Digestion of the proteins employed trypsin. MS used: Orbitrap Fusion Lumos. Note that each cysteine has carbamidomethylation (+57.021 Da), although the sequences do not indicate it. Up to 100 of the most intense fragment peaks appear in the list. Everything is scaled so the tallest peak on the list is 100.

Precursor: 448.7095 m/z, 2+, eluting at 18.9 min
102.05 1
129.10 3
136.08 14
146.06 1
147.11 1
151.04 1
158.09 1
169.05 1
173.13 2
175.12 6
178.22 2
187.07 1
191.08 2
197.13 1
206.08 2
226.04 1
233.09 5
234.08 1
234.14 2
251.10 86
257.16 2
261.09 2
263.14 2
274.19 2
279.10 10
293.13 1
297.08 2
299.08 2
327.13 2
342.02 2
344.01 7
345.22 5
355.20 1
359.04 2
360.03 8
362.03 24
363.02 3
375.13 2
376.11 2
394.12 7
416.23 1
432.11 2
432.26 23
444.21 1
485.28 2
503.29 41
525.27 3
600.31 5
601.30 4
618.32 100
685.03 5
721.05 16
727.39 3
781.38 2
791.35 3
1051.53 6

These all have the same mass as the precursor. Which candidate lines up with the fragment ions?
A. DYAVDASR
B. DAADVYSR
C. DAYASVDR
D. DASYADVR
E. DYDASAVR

Candidate E, DYDASAVR. Match counts for b and y ions: 4 for A, 3 for B, 3 for C, 4 for D and 9 for E.

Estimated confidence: very strong
Annotation: y1 at 175.12, y2 at 274.19, y3 at 345.22, y4 at 432.26, y5 at 503.29, y6 at 618.32, y7 at 781.38, b2 at 279.10, b3 at 394.12, y1-NH3 at 158.09, y2-NH3 at 257.16, y5-H2O at 485.28, y6-H2O at 600.31, y6-NH3 at 601.30, b2-H2O at 261.09, b3-H2O at 376.11, a2 at 251.10, internal DA at 187.07, imm. Y at 136.08